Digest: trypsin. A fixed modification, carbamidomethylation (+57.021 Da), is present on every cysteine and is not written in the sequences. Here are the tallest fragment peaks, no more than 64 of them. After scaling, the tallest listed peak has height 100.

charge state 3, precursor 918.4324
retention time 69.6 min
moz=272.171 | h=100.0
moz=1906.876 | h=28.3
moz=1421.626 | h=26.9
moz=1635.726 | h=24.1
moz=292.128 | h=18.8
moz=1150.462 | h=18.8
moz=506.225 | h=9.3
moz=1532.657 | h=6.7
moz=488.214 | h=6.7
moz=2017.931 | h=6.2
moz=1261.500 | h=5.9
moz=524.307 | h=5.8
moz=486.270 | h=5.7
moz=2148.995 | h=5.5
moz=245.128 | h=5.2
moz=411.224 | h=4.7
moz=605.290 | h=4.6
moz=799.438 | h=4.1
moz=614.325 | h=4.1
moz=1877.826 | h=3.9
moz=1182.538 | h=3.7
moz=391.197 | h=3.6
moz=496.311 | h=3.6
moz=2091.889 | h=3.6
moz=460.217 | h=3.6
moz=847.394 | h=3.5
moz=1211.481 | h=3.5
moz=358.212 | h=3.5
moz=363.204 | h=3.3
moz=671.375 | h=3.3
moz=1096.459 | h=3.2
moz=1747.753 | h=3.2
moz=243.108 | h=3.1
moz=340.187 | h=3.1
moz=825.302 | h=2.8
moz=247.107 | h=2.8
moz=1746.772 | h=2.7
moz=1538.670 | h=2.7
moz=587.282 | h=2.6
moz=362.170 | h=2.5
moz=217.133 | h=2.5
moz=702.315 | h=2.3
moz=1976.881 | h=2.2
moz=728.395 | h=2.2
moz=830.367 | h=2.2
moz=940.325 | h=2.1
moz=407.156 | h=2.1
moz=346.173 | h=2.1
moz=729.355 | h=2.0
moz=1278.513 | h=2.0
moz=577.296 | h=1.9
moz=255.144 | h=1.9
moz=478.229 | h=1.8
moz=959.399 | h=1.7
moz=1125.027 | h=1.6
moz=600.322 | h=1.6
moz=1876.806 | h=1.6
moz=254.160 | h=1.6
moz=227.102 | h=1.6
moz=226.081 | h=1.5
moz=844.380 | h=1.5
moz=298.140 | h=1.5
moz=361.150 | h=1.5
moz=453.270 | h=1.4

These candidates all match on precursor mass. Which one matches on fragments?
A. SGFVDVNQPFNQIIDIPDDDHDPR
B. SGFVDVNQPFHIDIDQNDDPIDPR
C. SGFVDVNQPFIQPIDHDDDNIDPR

Choice C, SGFVDVNQPFIQPIDHDDDNIDPR. The matched b and y ions number 8 for A, 8 for B and 15 for C.

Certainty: near certain, 99%
Peak identities: 217.13 -> int PF-CO, 243.11 -> int NQ, 245.13 -> int PF, 254.16 -> y2-H2O, 255.14 -> y2-NH3, 272.17 -> y2, 292.13 -> b3, 358.21 -> int PFI, 362.17 -> int FVD, 363.20 -> a4, 391.20 -> b4, 478.23 -> a5, 486.27 -> int QPFI, 488.21 -> b5-H2O, 506.23 -> b5, 577.30 -> a6, 587.28 -> b6-H2O, 605.29 -> b6, 614.33 -> y5, 702.32 -> b7-NH3, 729.36 -> y6, 830.37 -> b8-NH3, 844.38 -> y7, 847.39 -> b8, 959.40 -> y8, 1096.46 -> y9, 1211.48 -> y10, 1421.63 -> y12, 1532.66 -> y13-NH3, 1906.88 -> y16, 2017.93 -> y17-NH3, 2149.00 -> y18